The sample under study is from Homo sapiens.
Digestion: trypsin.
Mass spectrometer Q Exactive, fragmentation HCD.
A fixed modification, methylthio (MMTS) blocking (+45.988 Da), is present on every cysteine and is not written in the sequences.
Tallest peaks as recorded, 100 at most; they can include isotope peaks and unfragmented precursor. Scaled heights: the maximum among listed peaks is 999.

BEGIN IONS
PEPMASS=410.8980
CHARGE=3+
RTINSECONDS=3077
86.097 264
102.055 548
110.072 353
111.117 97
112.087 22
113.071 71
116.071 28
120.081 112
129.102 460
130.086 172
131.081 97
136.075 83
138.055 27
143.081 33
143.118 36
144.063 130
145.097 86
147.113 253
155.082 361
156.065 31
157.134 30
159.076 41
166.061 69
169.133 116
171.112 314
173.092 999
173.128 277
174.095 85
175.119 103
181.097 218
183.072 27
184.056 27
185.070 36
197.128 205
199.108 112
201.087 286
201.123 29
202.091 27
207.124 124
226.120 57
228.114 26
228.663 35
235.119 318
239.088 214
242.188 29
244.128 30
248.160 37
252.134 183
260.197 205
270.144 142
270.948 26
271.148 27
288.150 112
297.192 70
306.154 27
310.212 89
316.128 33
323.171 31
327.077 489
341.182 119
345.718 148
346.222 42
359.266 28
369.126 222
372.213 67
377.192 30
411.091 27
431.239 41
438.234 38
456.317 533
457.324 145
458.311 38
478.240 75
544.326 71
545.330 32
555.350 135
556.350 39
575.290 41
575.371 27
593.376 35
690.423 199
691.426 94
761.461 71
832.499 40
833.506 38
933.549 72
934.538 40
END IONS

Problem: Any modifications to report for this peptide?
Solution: No modification to report.

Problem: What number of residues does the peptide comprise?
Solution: Residue count: 12.

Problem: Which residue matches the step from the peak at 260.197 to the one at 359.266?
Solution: Between the peaks lies a gap of 99.069, matching valine (V), for which the residue mass is 99.068.

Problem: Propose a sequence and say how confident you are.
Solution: AEPTAAPHPVLK [99%]

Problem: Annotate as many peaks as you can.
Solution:
mz,ion
147.113,y1
260.197,y2
359.266,y3
456.317,y4
228.663,y4++
593.376,y5
297.192,y5++
690.423,y6
345.718,y6++
761.461,y7
832.499,y8
933.549,y9
201.087,b2
129.102,y1-H2O
130.086,y1-NH3
242.188,y2-H2O
173.092,a2
270.144,a3
226.120,int. TAA-H2O
244.128,int. TAA
306.154,int. APH
310.212,int. PVL
341.182,int. PTAA
377.192,int. AAPH
431.239,int. PHPV
438.234,int. PTAAP
544.326,int. PHPVL
575.290,int. PTAAPH
86.097,imm L/I
102.055,imm E
110.072,imm H
174.095,a2 isotope
202.091,b2 isotope
271.148,a3 isotope
346.222,y6++ isotope
457.324,y4 isotope
545.330,int. PHPVL isotope
691.426,y6 isotope
833.506,y8 isotope

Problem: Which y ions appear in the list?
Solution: y1, y2, y3, y4, y5, y6, y7, y8 and y9.

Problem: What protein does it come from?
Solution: Transcriptional repressor p66-alpha (GATAD2A, Q86YP4), residues 488 to 499.